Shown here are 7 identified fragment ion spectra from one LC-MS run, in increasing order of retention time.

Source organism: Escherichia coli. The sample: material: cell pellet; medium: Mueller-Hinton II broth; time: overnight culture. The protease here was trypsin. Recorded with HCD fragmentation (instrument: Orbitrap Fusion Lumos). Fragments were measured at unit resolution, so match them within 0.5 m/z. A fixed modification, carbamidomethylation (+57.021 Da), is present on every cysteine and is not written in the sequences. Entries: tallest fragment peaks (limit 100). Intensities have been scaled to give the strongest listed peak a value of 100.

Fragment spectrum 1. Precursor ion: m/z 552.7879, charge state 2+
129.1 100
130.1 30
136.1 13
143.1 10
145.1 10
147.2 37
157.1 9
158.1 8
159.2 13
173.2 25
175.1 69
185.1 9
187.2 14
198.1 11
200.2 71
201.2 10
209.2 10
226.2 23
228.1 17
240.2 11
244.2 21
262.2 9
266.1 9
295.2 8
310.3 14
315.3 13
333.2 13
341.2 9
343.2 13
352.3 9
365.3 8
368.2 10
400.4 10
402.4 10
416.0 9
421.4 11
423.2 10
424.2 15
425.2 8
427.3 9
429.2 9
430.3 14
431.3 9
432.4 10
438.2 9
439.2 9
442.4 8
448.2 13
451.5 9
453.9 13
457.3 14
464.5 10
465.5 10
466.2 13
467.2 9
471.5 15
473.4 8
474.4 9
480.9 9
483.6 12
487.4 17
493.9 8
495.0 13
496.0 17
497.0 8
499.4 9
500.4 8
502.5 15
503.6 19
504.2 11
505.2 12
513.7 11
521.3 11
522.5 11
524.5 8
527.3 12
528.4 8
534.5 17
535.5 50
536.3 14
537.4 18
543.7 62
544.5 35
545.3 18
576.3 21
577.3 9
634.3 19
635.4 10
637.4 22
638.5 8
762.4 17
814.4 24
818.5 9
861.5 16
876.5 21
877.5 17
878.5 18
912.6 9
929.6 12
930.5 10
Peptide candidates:
* DKVKGEWDK - very strong, 99%
What each peak is: {"y1-H2O": 129.1, "y1": 147.2, "imm. W": 159.2, "b2-H2O": 226.2, "b2": 244.2, "y2": 262.2, "a3": 315.3, "b3": 343.2, "y3": 448.2, "precursor-H2O++": 543.7, "y5": 634.3, "y5 isotope": 635.4, "y6": 762.4, "y7": 861.5}

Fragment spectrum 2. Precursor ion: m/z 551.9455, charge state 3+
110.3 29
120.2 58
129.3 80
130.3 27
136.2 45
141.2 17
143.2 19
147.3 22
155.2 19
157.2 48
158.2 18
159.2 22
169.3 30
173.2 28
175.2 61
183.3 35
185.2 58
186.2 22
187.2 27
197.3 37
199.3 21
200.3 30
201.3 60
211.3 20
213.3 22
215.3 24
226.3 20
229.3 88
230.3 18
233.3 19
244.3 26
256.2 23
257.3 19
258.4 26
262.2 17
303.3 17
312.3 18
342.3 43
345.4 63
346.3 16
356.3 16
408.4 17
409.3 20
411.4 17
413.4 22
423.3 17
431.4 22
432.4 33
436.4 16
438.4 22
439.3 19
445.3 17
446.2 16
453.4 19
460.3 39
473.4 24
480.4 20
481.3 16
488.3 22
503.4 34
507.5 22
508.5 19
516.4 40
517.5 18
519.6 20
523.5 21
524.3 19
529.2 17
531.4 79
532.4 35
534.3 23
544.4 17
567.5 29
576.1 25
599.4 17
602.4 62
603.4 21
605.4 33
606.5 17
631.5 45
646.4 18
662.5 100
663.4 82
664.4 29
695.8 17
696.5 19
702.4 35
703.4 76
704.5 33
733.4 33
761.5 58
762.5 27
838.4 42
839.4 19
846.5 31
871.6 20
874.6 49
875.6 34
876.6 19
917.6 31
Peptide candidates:
* KDFNFGEITAADIGR - very strong, 99%
What each peak is: {"imm. F": 120.2, "y1-H2O": 157.2, "y1": 175.2, "y3": 345.4, "y4": 460.3, "y9++": 473.4, "b4-NH3": 488.3, "y5": 531.4, "y5 isotope": 532.4, "y6": 602.4, "y6 isotope": 603.4, "y7": 703.4, "y7 isotope": 704.5, "b7": 838.4, "b7 isotope": 839.4}

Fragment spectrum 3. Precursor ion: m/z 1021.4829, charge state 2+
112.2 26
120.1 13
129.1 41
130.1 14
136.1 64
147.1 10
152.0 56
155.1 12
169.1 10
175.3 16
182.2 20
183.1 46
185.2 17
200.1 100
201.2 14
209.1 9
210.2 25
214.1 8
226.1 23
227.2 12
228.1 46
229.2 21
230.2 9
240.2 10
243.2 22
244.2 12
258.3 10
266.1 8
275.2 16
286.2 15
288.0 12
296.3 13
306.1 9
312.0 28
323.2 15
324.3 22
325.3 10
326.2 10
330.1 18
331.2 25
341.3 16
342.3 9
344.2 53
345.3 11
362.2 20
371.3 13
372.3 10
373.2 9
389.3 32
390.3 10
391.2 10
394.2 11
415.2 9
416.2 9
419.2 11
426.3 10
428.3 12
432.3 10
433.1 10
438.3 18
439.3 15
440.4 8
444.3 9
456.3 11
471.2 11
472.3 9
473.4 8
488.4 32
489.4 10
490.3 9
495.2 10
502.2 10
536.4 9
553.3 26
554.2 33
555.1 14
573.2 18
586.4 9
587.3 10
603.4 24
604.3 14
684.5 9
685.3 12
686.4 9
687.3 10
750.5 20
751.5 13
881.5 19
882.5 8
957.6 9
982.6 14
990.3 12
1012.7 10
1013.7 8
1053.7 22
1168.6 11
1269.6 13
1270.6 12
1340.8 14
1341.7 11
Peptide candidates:
* QVIDDMATDATMFDVNKK - very strong, 99%
What each peak is: {"imm. F": 120.1, "y1-H2O": 129.1, "y1": 147.1, "a2": 200.1, "b2-H2O": 210.2, "b2": 228.1, "y2-NH3": 258.3, "y2": 275.2, "b3-H2O": 323.2, "b3-NH3": 324.3, "b3": 341.3, "y3-H2O": 371.3, "y3": 389.3, "y3 isotope": 390.3, "a4": 428.3, "b4-H2O": 438.3, "b4": 456.3, "y4": 488.4, "y4 isotope": 489.4, "b5-H2O": 553.3, "b5-NH3": 554.2, "b5-NH3 isotope": 555.1, "y5": 603.4, "b6-NH3": 685.3, "y6": 750.5, "y7": 881.5, "y7 isotope": 882.5, "y17++": 957.6, "y8": 982.6, "precursor-H2O++": 1012.7, "y9": 1053.7, "y10": 1168.6, "y11": 1269.6, "y11 isotope": 1270.6, "y12": 1340.8, "y12 isotope": 1341.7}

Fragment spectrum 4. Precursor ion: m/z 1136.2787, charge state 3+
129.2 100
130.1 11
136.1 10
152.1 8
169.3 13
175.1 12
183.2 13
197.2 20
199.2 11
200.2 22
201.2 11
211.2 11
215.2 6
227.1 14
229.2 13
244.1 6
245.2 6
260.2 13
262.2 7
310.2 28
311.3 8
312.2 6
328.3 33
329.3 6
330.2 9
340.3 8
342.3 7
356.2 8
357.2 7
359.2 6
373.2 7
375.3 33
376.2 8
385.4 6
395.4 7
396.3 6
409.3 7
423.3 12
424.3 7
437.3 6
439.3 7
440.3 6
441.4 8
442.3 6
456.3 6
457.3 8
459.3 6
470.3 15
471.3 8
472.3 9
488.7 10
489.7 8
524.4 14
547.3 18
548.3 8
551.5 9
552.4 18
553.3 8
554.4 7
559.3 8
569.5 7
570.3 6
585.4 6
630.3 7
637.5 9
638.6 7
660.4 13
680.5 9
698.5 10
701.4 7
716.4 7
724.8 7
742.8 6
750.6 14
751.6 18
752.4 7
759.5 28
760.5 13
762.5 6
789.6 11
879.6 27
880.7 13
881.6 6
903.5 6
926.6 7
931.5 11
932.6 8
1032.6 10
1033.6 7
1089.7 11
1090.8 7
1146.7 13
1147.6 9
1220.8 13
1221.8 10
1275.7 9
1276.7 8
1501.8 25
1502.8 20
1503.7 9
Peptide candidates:
* KAKPVLLEPIMKVEVETPEENTGDVIGDLSR - very strong, 99%
What each peak is: {"y1": 175.1, "b2": 200.2, "y2-H2O": 244.1, "y2-NH3": 245.2, "y2": 262.2, "b3-H2O": 310.2, "b3": 328.3, "y3": 375.3, "y3 isotope": 376.2, "y4-H2O": 472.3, "b5": 524.4, "y5": 547.3, "y5 isotope": 548.3, "b6": 637.5, "y6": 660.4, "b7": 750.6, "y14++": 751.6, "y7": 759.5, "y7 isotope": 760.5, "b8": 879.6, "b8 isotope": 880.7, "y9": 931.5, "y9 isotope": 932.6, "y10": 1032.6, "y10 isotope": 1033.6, "b10": 1089.7, "b10 isotope": 1090.8, "y11": 1146.7, "y11 isotope": 1147.6, "b11": 1220.8, "b11 isotope": 1221.8, "y12": 1275.7, "y12 isotope": 1276.7, "y14": 1501.8, "y14 isotope": 1502.8}

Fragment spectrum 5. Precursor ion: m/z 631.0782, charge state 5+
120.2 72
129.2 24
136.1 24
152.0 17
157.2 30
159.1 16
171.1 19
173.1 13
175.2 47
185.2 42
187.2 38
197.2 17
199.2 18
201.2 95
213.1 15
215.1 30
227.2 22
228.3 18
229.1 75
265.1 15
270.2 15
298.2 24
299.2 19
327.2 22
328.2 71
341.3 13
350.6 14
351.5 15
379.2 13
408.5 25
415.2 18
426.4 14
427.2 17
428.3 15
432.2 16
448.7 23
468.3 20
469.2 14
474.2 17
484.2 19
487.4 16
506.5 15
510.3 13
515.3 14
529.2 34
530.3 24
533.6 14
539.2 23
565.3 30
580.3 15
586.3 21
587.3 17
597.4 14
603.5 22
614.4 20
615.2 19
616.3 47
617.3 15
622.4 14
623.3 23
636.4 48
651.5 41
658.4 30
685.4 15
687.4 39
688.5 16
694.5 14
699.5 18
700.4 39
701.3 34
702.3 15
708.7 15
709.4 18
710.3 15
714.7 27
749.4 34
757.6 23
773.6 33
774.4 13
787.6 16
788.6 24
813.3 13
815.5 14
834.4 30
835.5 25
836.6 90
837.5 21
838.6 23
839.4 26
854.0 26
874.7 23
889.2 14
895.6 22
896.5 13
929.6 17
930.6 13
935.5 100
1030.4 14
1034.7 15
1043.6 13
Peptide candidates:
* HDGSAATCDDFVQAMEDASNVDLSHFRR - very strong, 99%
What each peak is: {"imm. F": 120.2, "y1": 175.2, "b4++": 199.2, "b6++": 270.2, "b5": 468.3, "b6": 539.2, "y11++": 651.5, "y13++": 773.6, "y6": 815.5, "y15++": 874.7, "b10": 1030.4}

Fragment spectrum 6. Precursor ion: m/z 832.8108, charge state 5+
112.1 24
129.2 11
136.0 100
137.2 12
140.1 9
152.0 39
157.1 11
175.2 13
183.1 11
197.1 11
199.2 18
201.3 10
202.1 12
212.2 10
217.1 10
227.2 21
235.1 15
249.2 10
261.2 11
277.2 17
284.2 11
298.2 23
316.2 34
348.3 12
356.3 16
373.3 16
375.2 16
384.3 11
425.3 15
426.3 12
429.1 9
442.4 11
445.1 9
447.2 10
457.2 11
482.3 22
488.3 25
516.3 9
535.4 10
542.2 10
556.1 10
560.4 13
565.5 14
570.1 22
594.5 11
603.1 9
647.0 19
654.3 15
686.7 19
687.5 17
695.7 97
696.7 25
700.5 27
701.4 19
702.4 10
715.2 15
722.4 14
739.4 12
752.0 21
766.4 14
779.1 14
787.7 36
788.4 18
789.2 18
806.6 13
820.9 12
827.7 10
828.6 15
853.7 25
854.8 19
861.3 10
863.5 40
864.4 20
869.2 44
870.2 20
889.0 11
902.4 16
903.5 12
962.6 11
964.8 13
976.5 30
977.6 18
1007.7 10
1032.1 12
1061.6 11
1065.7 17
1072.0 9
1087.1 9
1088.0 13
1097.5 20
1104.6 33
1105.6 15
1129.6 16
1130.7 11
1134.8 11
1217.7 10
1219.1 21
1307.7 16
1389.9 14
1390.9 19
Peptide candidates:
* DKNVAVFDTAFHQTMPEESYLYALPYNLYKEHGIR - strong, 90%
What each peak is: {"imm. Y": 136.0, "y1-H2O": 157.1, "y1": 175.2, "b2-NH3": 227.2, "b4": 457.2, "y4": 482.3, "y9++": 565.5, "y10++": 647.0, "y11++": 695.7, "y6-NH3": 722.4, "y6": 739.4, "y13++ or b14++": 787.7, "y14++": 869.2, "y7": 902.4, "b10": 1061.6, "y9": 1129.6, "y9 isotope": 1130.7, "y11": 1389.9}

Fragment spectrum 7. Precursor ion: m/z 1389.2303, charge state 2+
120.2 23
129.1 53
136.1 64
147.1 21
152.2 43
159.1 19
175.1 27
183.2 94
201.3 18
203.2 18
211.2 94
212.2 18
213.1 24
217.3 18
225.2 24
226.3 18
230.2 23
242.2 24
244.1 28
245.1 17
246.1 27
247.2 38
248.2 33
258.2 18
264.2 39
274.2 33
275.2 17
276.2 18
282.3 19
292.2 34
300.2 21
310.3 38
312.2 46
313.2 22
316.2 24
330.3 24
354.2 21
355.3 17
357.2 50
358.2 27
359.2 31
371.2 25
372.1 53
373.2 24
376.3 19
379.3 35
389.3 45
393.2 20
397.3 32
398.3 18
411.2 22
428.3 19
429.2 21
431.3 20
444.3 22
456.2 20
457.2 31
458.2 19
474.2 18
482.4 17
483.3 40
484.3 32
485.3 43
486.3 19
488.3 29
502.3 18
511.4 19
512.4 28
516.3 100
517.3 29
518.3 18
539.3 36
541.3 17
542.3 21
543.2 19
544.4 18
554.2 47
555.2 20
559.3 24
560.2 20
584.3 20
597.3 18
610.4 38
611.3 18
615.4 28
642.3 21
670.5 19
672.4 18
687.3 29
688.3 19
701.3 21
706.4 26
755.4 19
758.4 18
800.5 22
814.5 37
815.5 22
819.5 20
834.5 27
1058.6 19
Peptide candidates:
* KAMLQDIATLTGGTVISEEIGMELEK - strong, 90%
What each peak is: {"y1-H2O": 129.1, "y1": 147.1, "b2-NH3": 183.2, "y2": 276.2, "y3": 389.3, "b4": 444.3, "b5-H2O": 554.2, "b6": 687.3, "y6": 706.4, "b7": 800.5, "y7": 819.5}